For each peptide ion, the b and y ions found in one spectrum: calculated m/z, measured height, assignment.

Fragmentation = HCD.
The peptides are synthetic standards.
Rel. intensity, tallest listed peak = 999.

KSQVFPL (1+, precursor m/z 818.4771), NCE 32
```
216.134;40 [b2]
229.155;210 [y2]
344.193;130 [b3]
376.223;130 [y3]
443.261;350 [b4]
590.330;999 [b5]
687.382;50 [b6]
```

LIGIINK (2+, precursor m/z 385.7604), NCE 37
```
147.113;220 [y1]
227.175;110 [b2]
261.156;999 [y2]
284.197;280 [b3]
374.240;360 [y3]
487.324;40 [y4]
544.345;260 [y5]
657.429;40 [y6]
```

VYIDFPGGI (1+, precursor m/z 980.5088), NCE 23
```
263.139;30 [b2]
343.198;999 [y4]
490.266;180 [y5]
491.250;100 [b4]
605.293;80 [y6]
638.318;400 [b5]
718.377;70 [y7]
735.371;70 [b6]
792.393;40 [b7]
849.414;70 [b8]
```

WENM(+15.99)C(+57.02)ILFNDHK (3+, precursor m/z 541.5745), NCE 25
```
147.113;50 [y1]
284.172;150 [y2]
316.129;150 [b2]
330.659;130 [y5(2+)]
387.201;190 [y6(2+)]
399.199;40 [y3]
430.172;20 [b3]
443.743;10 [y7(2+)]
513.242;260 [y4]
523.758;30 [y8(2+)]
577.208;80 [b4]
597.276;70 [y9(2+)]
654.297;529 [y10(2+)]
660.310;999 [y5]
718.818;380 [y11(2+)]
737.238;360 [b5]
738.805;10 [b11(2+)]
773.394;909 [y6]
850.322;270 [b6]
886.478;50 [y7]
963.406;50 [b7]
1046.509;40 [y8]
```

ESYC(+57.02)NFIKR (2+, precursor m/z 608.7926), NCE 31
```
175.119;509 [y1]
217.082;130 [b2]
303.214;400 [y2]
339.208;20 [y5(2+)]
380.145;20 [b3]
416.298;310 [y3]
419.224;330 [y6(2+)]
500.755;609 [y7(2+)]
544.271;430 [y8(2+)]
563.366;410 [y4]
677.409;789 [y5]
801.287;20 [b6]
837.440;999 [y6]
1000.503;450 [y7]
1087.535;100 [y8]
```

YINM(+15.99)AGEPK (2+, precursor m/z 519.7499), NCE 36
```
147.113;90 [y1]
244.166;999 [y2]
277.155;150 [b2]
373.208;20 [y3]
381.676;30 [y7(2+)]
391.198;80 [b3]
430.230;220 [y4]
501.267;310 [y5]
538.233;20 [b4]
648.302;120 [y6]
762.345;500 [y7]
875.429;80 [y8]
```

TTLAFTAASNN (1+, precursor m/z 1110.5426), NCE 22
```
247.104;51 [y2]
316.187;13 [b3]
334.136;90 [y3]
387.224;128 [b4]
405.173;115 [y4]
476.210;397 [y5]
534.292;192 [b5]
577.258;717 [y6]
635.340;333 [b6]
706.377;653 [b7]
724.326;474 [y7]
777.414;999 [b8]
795.363;218 [y8]
864.446;423 [b9]
908.447;166 [y9]
978.489;269 [b10]
```

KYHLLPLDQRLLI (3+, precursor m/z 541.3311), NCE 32
```
132.102;280 [y1]
215.116;20 [b3(2+)]
245.186;100 [y2]
271.658;130 [b4(2+)]
292.166;50 [b2]
328.200;420 [b5(2+)]
376.726;430 [b6(2+)]
429.224;380 [b3]
433.268;90 [b7(2+)]
484.300;999 [y8(2+)]
490.782;60 [b8(2+)]
540.842;50 [y9(2+)]
542.309;679 [b4]
632.862;150 [b10(2+)]
642.430;599 [y5]
655.393;649 [b5]
689.404;210 [b11(2+)]
745.946;180 [b12(2+)]
752.445;20 [b6]
757.457;809 [y6]
865.529;10 [b7]
870.541;320 [y7]
967.594;619 [y8]
980.556;20 [b8]
1080.678;10 [y9]
```

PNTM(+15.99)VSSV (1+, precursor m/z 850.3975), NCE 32
```
205.118;40 [y2]
212.103;280 [b2]
292.150;30 [y3]
313.151;619 [b3]
391.219;40 [y4]
460.186;999 [b4]
538.254;50 [y5]
559.254;519 [b5]
639.302;40 [y6]
646.286;140 [b6]
733.319;50 [b7]
```

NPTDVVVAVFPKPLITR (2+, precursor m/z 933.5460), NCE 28
```
175.119;110 [y1]
212.103;150 [b2]
276.167;60 [y2]
313.151;70 [b3]
389.251;30 [y3]
428.178;450 [b4]
527.246;749 [b5]
571.358;40 [y10(2+)]
599.388;170 [y5]
620.892;110 [y11(2+)]
626.314;799 [b6]
670.427;100 [y12(2+)]
719.961;130 [y13(2+)]
725.383;410 [b7]
727.482;20 [y6]
777.474;50 [y14(2+)]
796.420;440 [b8]
824.535;919 [y7]
827.998;160 [y15(2+)]
876.525;230 [y16(2+)]
895.488;350 [b9]
971.604;999 [y8]
1042.557;120 [b10]
1070.672;579 [y9]
1141.709;849 [y10]
1240.778;729 [y11]
1339.846;410 [y12]
1438.914;100 [y13]
1553.941;70 [y14]
1654.989;30 [y15]
1691.973;20 [b16]
```

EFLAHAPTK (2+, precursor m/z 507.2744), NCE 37
```
147.113;290 [y1]
248.160;220 [y2]
277.118;370 [b2]
277.158;190 [y5(2+)]
312.677;120 [y6(2+)]
345.213;999 [y3]
369.219;90 [y7(2+)]
390.202;50 [b3]
416.250;569 [y4]
442.753;50 [y8(2+)]
553.309;290 [y5]
598.298;40 [b5]
624.346;380 [y6]
669.336;50 [b6]
737.430;210 [y7]
884.499;20 [y8]
```

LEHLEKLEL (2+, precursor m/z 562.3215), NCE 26
```
132.102;50 [y1]
243.134;260 [b2]
261.145;40 [y2]
374.229;20 [y3]
375.711;50 [b6(2+)]
380.193;200 [b3]
432.253;70 [b7(2+)]
441.258;999 [y7(2+)]
493.277;80 [b4]
496.774;440 [b8(2+)]
502.324;40 [y4]
505.779;270 [y8(2+)]
622.320;80 [b5]
631.366;120 [y5]
744.450;160 [y6]
750.414;100 [b6]
863.499;140 [b7]
881.509;150 [y7]
992.541;70 [b8]
1010.552;30 [y8]
```

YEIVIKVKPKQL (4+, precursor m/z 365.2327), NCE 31
```
132.102;270 [y1]
243.158;112 [y4(2+)]
260.160;213 [y2]
293.113;999 [b2]
351.578;123 [y9(3+)]
388.255;123 [y3]
389.273;123 [y10(3+)]
406.197;370 [b3]
420.787;887 [y7(2+)]
477.329;640 [y8(2+)]
485.308;775 [y4]
526.863;752 [y9(2+)]
613.403;382 [y5]
712.472;460 [y6]
840.567;404 [y7]
```